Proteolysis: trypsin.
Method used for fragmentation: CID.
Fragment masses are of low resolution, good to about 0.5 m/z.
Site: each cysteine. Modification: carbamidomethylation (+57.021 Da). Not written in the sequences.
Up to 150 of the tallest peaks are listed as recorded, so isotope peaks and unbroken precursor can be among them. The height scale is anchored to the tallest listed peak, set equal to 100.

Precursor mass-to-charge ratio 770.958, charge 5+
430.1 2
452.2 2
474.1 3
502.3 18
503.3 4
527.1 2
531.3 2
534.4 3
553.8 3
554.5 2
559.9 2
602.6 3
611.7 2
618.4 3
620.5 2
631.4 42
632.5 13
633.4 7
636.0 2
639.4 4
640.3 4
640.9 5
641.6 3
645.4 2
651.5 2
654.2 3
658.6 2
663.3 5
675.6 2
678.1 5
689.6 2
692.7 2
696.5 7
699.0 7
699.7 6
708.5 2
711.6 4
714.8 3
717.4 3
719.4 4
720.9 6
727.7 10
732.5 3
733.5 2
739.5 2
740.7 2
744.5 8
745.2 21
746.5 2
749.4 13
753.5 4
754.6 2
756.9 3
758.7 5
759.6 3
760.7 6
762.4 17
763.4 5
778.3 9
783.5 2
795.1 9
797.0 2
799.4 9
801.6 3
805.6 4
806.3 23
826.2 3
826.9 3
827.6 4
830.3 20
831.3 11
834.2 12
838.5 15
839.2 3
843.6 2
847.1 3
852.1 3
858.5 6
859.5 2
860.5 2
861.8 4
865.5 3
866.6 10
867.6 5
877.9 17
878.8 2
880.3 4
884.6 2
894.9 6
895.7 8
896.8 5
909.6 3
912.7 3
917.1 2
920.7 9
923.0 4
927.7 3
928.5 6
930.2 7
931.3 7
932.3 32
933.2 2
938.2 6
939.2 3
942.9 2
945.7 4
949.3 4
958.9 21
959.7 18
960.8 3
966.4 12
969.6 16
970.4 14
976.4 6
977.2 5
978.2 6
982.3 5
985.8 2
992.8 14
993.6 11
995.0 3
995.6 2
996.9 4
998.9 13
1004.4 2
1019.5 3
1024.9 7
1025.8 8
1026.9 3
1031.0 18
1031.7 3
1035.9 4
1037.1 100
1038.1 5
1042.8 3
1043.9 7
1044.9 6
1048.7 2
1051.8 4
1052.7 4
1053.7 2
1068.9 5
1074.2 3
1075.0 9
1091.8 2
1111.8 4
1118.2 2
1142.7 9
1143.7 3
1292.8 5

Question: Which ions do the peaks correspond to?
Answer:
| m/z | ion |
|---|---|
| 502.3 | y4+ |
| 631.4 | y5+ +E |
| 744.5 | y6+ +I |
| 858.5 | y7+ +N |
| 534.4 | b4+ |
| 762.4 | b6+ +VE |
| 909.6 | b7+ +F |
| 969.6 | b23+++ |
| 998.9 | b24+++ +S |
| 745.2 | b18+++ or b6-NH3+ |
| 503.3 | y4+ isotope |
| 632.5 | y5+ isotope |
| 763.4 | b6+ isotope |
| 859.5 | y7+ isotope |

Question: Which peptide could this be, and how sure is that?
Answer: RFDDVEFDEEQDAVHEDRHIFYLSNIENNVR (confidence 0.99)

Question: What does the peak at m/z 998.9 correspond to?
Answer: You are looking at b24+++ at m/z 998.9, which corresponds to the first 24 residues (RFDDVEFDEEQDAVHEDRHIFYLS), charge 3+.